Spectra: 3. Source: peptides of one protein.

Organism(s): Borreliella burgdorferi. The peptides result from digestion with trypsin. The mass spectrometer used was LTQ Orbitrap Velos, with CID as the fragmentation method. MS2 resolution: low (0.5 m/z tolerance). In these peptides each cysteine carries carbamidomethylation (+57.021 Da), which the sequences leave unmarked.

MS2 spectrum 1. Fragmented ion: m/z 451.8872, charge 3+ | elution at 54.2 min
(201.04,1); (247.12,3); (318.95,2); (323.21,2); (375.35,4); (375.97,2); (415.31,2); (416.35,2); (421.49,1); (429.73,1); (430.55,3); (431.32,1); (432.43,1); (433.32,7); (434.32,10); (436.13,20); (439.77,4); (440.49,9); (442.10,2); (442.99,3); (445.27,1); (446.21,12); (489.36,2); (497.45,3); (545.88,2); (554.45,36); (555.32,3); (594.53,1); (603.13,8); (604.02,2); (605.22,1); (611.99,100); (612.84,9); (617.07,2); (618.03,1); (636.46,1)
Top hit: MDNDEIFSKVR (0.99)
Assigned peaks: y10++ 611.99, y9++ 554.45, parent-H2O+++ 446.21, b7++ 433.32, y6++ 375.35, y7++ 439.77, y8++ 497.45, b2 247.12, y5++ 318.95

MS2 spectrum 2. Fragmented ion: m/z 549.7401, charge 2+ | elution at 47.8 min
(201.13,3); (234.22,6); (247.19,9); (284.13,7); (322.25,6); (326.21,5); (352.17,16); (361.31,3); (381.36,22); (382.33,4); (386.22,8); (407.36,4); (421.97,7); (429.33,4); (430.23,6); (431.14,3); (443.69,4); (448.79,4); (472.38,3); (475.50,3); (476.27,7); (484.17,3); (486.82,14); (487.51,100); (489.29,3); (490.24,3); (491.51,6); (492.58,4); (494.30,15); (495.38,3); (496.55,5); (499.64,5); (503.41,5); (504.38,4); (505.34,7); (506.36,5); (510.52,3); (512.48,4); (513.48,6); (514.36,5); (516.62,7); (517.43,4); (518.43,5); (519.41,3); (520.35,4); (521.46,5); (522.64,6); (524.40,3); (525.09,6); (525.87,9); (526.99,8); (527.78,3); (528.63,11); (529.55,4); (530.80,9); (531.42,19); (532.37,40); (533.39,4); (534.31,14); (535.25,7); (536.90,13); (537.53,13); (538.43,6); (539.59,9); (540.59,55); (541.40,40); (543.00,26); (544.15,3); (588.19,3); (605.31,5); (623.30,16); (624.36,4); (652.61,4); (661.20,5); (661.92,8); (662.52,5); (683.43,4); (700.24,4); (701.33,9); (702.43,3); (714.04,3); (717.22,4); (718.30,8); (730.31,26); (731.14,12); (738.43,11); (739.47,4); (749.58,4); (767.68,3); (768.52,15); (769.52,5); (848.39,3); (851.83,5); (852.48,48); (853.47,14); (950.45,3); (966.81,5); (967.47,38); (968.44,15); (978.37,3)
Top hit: MDNDEIFSK (0.99)
Assigned peaks: parent-H2O++ 540.59, y7 852.48, y8 967.47, y3 381.36, y5 623.30, y4 494.30, y8 M+1 968.44, y7 M+1 853.47, y6 738.43, b2 247.19, b6-NH3 701.33, b6 718.30, y2 234.22, b6-H2O 700.24, y6 M+1 739.47, y3 M+1 382.33, y5 M+1 624.36, b7-NH3 848.39, y4 M+1 495.38, b5-NH3 588.19, b6-NH3 M+1 702.43

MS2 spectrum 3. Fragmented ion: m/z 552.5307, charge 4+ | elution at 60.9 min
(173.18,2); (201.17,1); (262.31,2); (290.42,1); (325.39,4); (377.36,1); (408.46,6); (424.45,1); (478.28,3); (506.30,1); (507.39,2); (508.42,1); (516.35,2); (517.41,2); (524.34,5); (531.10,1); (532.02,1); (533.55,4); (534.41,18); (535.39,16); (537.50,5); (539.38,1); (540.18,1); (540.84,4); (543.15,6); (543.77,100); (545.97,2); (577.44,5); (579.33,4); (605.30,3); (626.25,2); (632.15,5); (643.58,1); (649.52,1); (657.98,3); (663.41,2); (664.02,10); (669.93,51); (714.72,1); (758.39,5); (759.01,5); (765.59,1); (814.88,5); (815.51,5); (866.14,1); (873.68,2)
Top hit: SIISEQLDKKEDEITTDSR (0.99)
Assigned peaks: b14+++ 543.77, y17+++ 669.93, y17-H2O+++ 664.02, b14++ 814.88, b13++ 758.39, y9-H2O++ 524.34, y16+++ 632.15, y5 579.33, y9++ 533.55, y4 478.28

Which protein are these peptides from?
Acyl carrier protein (acpP, O51647).

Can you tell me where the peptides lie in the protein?
MDNDEIFSK (1-9), MDNDEIFSKVR (1-11), SIISEQLDKKEDEITTDSR (12-30).

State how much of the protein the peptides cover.
38% coverage, from 30 of 80 residues.